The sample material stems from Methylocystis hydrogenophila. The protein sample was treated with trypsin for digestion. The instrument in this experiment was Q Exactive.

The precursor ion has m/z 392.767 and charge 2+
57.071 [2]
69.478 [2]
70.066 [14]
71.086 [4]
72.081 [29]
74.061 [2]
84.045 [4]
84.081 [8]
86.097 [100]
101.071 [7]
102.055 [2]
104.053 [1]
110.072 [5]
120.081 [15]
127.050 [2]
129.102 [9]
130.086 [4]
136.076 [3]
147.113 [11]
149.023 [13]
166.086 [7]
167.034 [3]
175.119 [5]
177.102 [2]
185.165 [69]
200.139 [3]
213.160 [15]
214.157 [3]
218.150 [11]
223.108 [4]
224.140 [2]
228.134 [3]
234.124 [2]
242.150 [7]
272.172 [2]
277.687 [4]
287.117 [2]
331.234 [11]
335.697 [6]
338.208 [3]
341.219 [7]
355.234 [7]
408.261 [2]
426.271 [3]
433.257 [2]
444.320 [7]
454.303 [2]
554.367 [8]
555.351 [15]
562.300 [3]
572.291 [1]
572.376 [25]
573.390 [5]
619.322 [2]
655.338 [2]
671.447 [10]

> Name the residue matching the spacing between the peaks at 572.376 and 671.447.
Delta = 99.071; match: valine (V) (residue mass 99.068).

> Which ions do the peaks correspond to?
y1 +K at 147.113, y2 +A at 218.150, y3 +L at 331.234, y4 +L at 444.320, y5 +Q at 572.376, y6 +V at 671.447, b2 +LV at 213.160, b3 +Q at 341.219, b4 +L at 454.303, y1-H2O at 129.102, y1-NH3 at 130.086, y2-H2O at 200.139, y5-NH3 at 555.351, a2 at 185.165, QL-CO internal at 214.157, VQ internal at 228.134, QL internal at 242.150, QLL internal at 355.234, QLLA internal at 426.271, immonium V at 72.081, immonium Q-NH3 at 84.045, immonium K-NH3 at 84.081, immonium L/I at 86.097, immonium Q at 101.071

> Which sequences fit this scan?
1) LVQLLAK (high)